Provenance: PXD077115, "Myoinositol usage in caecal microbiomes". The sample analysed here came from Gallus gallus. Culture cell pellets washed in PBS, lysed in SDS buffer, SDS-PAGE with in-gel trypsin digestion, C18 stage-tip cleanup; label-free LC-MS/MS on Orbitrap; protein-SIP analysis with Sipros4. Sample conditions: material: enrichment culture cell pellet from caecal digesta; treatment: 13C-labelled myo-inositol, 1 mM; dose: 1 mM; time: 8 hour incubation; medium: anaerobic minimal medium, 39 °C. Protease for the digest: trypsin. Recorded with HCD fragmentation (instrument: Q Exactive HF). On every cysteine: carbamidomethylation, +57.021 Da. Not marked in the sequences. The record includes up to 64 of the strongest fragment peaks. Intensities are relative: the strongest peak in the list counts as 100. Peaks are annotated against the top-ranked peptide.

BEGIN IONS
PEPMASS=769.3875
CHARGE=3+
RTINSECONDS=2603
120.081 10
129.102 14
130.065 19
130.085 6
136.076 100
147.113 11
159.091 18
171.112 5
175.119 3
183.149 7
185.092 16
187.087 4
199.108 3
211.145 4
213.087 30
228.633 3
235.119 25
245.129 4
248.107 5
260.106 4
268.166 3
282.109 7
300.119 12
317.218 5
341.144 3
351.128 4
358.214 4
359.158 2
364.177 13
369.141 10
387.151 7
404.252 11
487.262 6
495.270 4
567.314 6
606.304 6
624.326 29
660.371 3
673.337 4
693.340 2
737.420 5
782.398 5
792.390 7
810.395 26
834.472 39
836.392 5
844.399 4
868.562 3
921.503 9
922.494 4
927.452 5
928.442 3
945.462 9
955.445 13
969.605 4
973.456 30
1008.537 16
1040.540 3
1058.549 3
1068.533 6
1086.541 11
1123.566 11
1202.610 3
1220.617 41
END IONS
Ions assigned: 120.08: imm. F; 129.10: y1-H2O; 130.09: y1-NH3; 136.08: imm. Y; 147.11: y1; 159.09: imm. W; 171.11: internal-LG; 183.15: internal-IP-CO; 185.09: internal-SP; 211.15: internal-IP; 213.09: internal-PD; 235.12: b2; 245.13: internal-PF; 268.17: internal-PLG; 282.11: internal-PDS-H2O; 300.12: internal-PDS; 317.22: y3; 358.21: internal-PFL; 364.18: b3-H2O; 387.15: internal-PDSS; 404.25: y4; 495.27: b4; 567.31: y5; 606.30: b5-H2O; 673.34: internal-PFLEW; 737.42: y7; 782.40: a6; 792.39: b6-H2O; 810.40: b6; 834.47: y8; 921.50: y9; 945.46: a7; 955.45: b7-H2O; 973.46: b7; 1008.54: y10; 1058.55: a8; 1068.53: b8-H2O; 1086.54: b8; 1123.57: y11; 1202.61: y12-H2O; 1220.62: y12
Shortlist: {"HPFLEWYIPDSSPLGYSGLK": "99%"}
Modifications: none; Monoisotopic mass: 2305.1419 Da; Matched intensity: 81%; Cleavages seen: 14 of 19; From protein: Sulfotransferase (SULT1C, Q90WR6); Location: 87-106; Order not shown by the fragments: H1-P2, F3-L4, E5-W6, L14-G15, G18-L19